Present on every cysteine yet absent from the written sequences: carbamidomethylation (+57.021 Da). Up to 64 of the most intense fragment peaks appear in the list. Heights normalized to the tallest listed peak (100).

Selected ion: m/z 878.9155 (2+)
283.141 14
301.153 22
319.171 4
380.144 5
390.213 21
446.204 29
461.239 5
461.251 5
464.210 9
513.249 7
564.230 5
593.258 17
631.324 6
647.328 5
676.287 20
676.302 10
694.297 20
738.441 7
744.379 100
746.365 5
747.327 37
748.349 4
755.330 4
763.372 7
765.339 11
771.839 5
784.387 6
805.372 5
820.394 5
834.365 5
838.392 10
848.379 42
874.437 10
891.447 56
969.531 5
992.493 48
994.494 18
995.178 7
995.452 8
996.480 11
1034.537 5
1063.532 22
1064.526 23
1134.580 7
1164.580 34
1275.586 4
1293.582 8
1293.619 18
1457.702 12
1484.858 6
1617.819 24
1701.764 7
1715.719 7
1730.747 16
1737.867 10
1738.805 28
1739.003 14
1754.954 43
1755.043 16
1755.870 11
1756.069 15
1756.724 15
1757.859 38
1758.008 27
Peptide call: [Carbamyl]-GISYETATFPWAASGR, strong, 85%; or something else, very weak, 15%
Theoretical neutral mass: 1755.8216 Da
Error: -3.0 ppm
Intensity explained: 59%
Species: Escherichia coli
What each peak is:
283.141,b3-H2O
301.153,b3
319.171,y3
380.144,internal SYE
390.213,y4
446.204,b4-H2O
461.251,y5
464.210,b4
513.249,internal PWAAS
593.258,b5
647.328,y6
676.287,b6-H2O
694.297,b6
744.379,y7
747.327,b7-H2O
763.372,y14-H2O++
765.339,b7
820.394,y15-NH3++
848.379,b8-H2O
874.437,y8-NH3
891.447,y8
992.493,y9
995.452,b9-H2O
1063.532,y10
1064.526,y10 iso1
1164.580,y11
1275.586,y12-H2O
1293.619,y12

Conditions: Species in the dataset: Saccharomyces cerevisiae and Escherichia coli str. K-12 substr. W3110. Recorded for this sample: extract: newly synthesised protein eluate (amino acid-blocked streptavidin beads). Protein digestion was performed with trypsin. For these measurements the instrument was Bruker Daltonics timsTOF series.